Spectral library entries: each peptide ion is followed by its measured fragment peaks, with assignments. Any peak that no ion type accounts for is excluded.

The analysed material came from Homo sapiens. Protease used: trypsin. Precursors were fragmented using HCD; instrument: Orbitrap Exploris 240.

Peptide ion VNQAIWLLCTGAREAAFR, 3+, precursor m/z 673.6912
101.071 / 17 imm Q
159.091 / 16 imm W
175.119 / 17 y1
197.092 / 9 b2-NH3
200.103 / 7 internal QA
214.118 / 20 b2
243.109 / 17 internal NQ
272.175 / 10 internal IW-CO
300.171 / 11 internal IW
314.145 / 12 internal NQA
325.149 / 11 b3-NH3
342.176 / 17 b3
396.186 / 8 b4-NH3
413.213 / 14 b4
464.263 / 6 y4
489.763 / 6 y9^2
541.261 / 9 y10^2
597.805 / 20 y11^2
654.348 / 31 y12^2
747.386 / 83 y13^2
747.888 / 100 y13^2+i
803.929 / 64 y14^2
839.446 / 43 y15^2
894.963 / 10 y16-NH3^2
903.470 / 26 y16^2
960.493 / 10 y17^2
1064.490 / 8 y10-NH3
1177.566 / 10 y11-NH3
Certainty: very strong